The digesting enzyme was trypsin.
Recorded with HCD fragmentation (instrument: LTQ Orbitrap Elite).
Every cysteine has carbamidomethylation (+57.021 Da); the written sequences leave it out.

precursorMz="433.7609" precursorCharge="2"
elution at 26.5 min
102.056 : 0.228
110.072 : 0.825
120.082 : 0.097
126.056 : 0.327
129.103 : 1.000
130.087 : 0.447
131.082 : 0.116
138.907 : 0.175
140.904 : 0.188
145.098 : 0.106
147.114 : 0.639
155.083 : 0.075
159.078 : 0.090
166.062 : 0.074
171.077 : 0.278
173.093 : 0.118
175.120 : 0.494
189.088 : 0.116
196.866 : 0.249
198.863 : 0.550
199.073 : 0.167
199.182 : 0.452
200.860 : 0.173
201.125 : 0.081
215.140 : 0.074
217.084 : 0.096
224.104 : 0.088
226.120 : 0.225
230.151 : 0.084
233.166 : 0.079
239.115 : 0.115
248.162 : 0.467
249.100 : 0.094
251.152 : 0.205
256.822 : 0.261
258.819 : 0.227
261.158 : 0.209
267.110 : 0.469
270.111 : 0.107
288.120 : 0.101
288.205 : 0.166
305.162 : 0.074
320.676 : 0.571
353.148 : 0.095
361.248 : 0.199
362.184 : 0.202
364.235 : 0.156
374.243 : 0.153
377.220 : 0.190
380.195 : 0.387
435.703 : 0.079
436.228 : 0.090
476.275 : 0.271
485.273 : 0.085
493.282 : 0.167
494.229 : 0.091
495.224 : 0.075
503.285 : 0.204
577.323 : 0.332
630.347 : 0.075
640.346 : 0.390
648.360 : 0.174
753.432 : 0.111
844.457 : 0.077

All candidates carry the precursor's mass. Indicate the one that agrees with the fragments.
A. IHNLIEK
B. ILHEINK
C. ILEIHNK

Option B. The counts of b and y ions that match are 4 for A, 10 for B and 6 for C.

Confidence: 99%
What each peak is: 147.11 is y(1) | 261.16 is y(2) | 374.24 is y(3) | 503.29 is y(4) | 640.35 is y(5) | 320.68 is y(5)^2+ | 753.43 is y(6) | 377.22 is y(6)^2+ | 364.24 is b(3) | 493.28 is b(4) | 129.10 is y(1)-H2O | 130.09 is y(1)-NH3 | 485.27 is y(4)-H2O | 199.18 is a(2) | 362.18 is internal LHE-H2O | 380.20 is internal LHE | 102.06 is imm(E) | 110.07 is imm(H)
Likely also present: ESATDLTK (2+, m/z 432.72): 217.08 is b(2) | 248.16 is y(2) | 288.12 is b(3) | 361.25 is y(3) | 476.28 is y(4) | 577.32 is y(5) | 648.36 is y(6)